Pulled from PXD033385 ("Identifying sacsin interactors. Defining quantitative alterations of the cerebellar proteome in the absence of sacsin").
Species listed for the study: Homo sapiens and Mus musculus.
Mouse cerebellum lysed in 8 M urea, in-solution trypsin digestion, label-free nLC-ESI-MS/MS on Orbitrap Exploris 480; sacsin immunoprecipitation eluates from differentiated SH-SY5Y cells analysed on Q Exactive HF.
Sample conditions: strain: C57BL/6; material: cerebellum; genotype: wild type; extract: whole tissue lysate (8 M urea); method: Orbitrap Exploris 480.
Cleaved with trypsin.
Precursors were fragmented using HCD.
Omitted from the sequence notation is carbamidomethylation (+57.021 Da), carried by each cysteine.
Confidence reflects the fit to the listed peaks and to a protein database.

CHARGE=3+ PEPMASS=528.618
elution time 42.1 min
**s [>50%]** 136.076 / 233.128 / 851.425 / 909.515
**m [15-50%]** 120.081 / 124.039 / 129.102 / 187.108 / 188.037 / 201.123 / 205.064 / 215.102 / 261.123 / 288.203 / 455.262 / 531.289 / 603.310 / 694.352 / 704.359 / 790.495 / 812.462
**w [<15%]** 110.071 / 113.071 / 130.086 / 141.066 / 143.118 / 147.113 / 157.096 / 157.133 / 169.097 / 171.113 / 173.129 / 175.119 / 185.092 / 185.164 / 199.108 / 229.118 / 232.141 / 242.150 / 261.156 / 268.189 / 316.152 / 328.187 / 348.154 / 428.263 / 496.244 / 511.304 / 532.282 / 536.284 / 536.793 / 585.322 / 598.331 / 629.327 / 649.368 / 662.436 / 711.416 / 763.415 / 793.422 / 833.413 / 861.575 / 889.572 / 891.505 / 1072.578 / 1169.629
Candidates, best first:
* VDLSPYPTISHINK | 99%
Theoretical neutral mass: 1582.8355 Da
Protein: Maleylacetoacetate isomerase (Gstz1, Q9WVL0)
Residues: 178-191
Protein's organism: Mus musculus
Order not fixed by the main ion series: V1-D2, H11-I12
Peak annotations: y8 at 909.515 | imm. Y at 136.076 | y8²⁺ at 455.262 | b2 at 215.102 | a2 at 187.108 | y1-H2O at 129.102 | y7 at 812.462 | y5 at 598.331 | y1 at 147.113 | imm. H at 110.071 | y10 at 1169.629 | y9 at 1072.578 | int(PTISHI) at 649.368 | y8-H2O at 891.505 | y6 at 711.416 | y9²⁺ at 536.793 | y2 at 261.156 | y10²⁺ at 585.322 | y1-NH3 at 130.086 | int(PTISH) at 536.284 | int(DLS) at 316.152 | b3 at 328.187 | int(SPY) at 348.154 | y4 at 511.304